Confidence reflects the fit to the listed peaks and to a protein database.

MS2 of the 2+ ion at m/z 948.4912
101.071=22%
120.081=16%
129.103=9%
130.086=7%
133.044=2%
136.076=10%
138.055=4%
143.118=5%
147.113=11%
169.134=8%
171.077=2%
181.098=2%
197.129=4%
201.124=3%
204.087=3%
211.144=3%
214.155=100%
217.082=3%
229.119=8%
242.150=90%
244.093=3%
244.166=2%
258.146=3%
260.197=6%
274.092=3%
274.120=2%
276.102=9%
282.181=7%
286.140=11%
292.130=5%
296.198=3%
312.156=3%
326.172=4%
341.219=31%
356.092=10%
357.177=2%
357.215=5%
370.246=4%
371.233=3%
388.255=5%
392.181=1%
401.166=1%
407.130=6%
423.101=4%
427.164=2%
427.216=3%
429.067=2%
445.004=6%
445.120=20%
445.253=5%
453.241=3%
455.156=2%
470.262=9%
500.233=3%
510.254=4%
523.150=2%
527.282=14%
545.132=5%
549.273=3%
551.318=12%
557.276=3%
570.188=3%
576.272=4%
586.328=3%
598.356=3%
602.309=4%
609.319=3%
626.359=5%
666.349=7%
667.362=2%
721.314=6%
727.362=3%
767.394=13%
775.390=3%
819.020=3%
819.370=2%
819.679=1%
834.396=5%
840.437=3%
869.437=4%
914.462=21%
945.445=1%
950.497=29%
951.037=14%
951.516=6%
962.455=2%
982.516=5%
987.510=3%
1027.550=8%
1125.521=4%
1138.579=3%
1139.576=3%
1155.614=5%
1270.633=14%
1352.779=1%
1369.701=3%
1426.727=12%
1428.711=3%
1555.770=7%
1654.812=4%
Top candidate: (+57.02)-ALVEGVDQLFTDYQIK (favoured)
Precursor neutral mass: 1894.968 Da
Peak labels:
101.07	a1
120.08	imm. F
129.10	y1-H2O
130.09	y1-NH3
136.08	imm. Y
147.11	y1
201.12	internal VE-CO
214.16	a2
217.08	internal TD
229.12	internal VE
242.15	b2
244.09	internal DQ
260.20	y2
286.14	internal VEG
292.13	internal YQ
341.22	b3
357.18	internal DQL
370.25	y3-H2O
371.23	y3-NH3
388.26	y3
401.17	internal EGVD
470.26	b4
527.28	b5
551.32	y4
598.36	a6
626.36	b6
666.35	y5
767.39	y6
869.44	b8
914.46	y7
982.52	b9
1027.55	y8
1138.58	y9-NH3
1139.58	y9-NH3 isotope
1155.61	y9
1270.63	y10
1369.70	y11
1426.73	y12
1555.77	y13

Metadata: Sample from Homo sapiens. The sample: material: blood plasma; clinical group: intubated premature infant with lung injury. Cleaved with trypsin. Which instrument and fragmentation? Q Exactive and HCD.